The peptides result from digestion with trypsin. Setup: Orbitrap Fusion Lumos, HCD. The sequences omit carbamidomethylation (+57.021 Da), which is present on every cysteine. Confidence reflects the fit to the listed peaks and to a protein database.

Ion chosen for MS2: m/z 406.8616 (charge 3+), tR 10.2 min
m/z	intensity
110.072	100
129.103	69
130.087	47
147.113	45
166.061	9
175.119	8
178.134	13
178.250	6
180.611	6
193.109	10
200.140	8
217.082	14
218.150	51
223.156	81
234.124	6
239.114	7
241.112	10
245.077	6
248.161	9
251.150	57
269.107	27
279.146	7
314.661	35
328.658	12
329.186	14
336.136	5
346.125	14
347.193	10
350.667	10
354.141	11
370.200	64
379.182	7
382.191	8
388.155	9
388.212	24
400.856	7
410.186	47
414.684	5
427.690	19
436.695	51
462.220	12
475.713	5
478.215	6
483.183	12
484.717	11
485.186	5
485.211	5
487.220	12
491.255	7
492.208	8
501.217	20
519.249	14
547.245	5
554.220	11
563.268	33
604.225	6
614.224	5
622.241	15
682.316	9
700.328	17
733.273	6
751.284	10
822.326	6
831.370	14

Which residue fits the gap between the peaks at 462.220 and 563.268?
Spacing 101.048 -> threonine (T), residue mass 101.048.

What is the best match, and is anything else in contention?
* HIHMHTDEAK - 99%

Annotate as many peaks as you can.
{"110.07": "immonium H", "129.10": "y1-H2O", "130.09": "y1-NH3", "147.11": "y1", "200.14": "y2-H2O", "217.08": "int(TD)", "218.15": "y2", "223.16": "a2", "239.11": "int(HT)", "241.11": "int(HM-CO)", "245.08": "int(DE)", "251.15": "b2", "269.11": "int(HM)", "328.66": "b5++", "329.19": "y3-H2O", "346.13": "int(TDE)", "347.19": "y3", "350.67": "y6++", "354.14": "int(HTD)", "370.20": "b3-H2O", "379.18": "b6++", "382.19": "int(IHM)", "388.21": "b3", "400.86": "precursor-H2O+++", "427.69": "b7-H2O++", "436.70": "b7++", "462.22": "y4", "475.71": "y8-H2O++", "483.18": "int(HTDE)", "484.72": "y8++", "491.26": "a4", "492.21": "b8-H2O++", "501.22": "b8++", "519.25": "b4", "563.27": "y5", "682.32": "y6-H2O", "700.33": "y6", "831.37": "y7"}

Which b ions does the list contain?
b2, b3, b4, b5, b6, b7 and b8.

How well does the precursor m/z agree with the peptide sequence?
The deviation from the calculated m/z of 406.8610 is +1.5 ppm.

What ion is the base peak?
The ion immonium H accounts for m/z 110.072: the immonium ion of histidine.